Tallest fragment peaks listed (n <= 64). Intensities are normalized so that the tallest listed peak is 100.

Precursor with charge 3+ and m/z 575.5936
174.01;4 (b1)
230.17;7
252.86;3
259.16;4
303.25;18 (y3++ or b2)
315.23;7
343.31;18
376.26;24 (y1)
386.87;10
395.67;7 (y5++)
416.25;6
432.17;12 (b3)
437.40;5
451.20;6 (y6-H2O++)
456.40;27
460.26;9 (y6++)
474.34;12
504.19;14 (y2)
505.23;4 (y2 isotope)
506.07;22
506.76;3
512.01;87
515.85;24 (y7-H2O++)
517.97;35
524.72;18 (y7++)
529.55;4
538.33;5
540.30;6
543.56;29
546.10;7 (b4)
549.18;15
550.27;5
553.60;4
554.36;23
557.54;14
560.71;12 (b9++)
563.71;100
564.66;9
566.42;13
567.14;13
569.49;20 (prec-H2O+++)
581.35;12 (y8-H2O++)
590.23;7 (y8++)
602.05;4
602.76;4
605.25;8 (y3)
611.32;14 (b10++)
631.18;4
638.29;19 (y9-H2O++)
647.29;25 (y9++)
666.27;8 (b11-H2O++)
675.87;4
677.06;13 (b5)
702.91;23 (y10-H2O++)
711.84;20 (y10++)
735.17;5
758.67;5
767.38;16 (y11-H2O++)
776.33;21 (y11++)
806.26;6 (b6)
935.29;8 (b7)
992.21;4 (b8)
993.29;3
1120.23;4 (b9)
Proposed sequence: [+42.0106]-MEENMEEGQTQK[+229.1629] (near certain)
Calculated monoisotopic mass: 1723.7596 Da
Bonds covered: 11 of 11
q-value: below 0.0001
Protein match: Neuronal membrane glycoprotein M6-a (Gpm6a, P35802)
Position in protein: 1-12
Species: Mus musculus
Observed mass: 1723.759 Da
Order taken from the database: none

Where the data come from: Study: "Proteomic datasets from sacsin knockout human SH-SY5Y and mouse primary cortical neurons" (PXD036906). Taxonomy: Mus musculus. The study asks how loss of sacsin, the protein mutated in the inherited cerebellar ataxia ARSACS, causes cellular deficits. Sacsin knockout and wild type human SH-SY5Y cells and mouse primary cortical neurons were profiled by proteome, phosphoproteome, kinome and surfaceome analyses. The single run here is a TMT-multiplexed primary neuron proteome search result that combines both genotypes. Digest: trypsin. Precursor fragmentation: CID. MS2 resolution: low (0.5 m/z tolerance).